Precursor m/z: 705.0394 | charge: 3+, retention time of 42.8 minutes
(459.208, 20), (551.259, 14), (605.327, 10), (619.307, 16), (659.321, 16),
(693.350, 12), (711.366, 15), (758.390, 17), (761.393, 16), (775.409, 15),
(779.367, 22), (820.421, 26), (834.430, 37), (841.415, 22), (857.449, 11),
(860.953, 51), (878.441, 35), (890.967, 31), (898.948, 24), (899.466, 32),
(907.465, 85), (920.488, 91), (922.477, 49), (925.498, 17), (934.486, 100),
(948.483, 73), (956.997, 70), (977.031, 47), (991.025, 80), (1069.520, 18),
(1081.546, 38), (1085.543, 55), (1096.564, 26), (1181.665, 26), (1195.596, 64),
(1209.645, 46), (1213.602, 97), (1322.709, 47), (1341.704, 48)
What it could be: {"SLVTEELKQYFRPEFLN": "99%"}
PTMs: none
Error: +3.4 ppm
Intensity explained: 58%
Bonds covered: 12 of 16
Observed mass: 2112.096 Da
Cleavage: one end was not made by the enzyme
Fragment assignments: 459.208 = int VTEE | 619.307 = y5 | 659.321 = b6 | 758.390 = y6-NH3 | 775.409 = y6 | 860.953 = b14^2+ | 898.948 = y14-NH3^2+ | 907.465 = y14^2+ | 922.477 = y7 | 934.486 = b15^2+ | 948.483 = y15-NH3^2+ | 956.997 = y15^2+ | 991.025 = b16^2+ | 1085.543 = y8 | 1195.596 = y9-H2O | 1213.602 = y9 | 1341.704 = y10

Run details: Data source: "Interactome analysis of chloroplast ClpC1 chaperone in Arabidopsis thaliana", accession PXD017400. Derived from Arabidopsis thaliana. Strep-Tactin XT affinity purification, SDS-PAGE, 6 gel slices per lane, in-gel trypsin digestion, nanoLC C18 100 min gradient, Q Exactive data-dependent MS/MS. Conditions of this sample: material: rosette leaf, StrepTactin affinity eluate. enzyme=trypsin. The mass spectrometer was Q Exactive.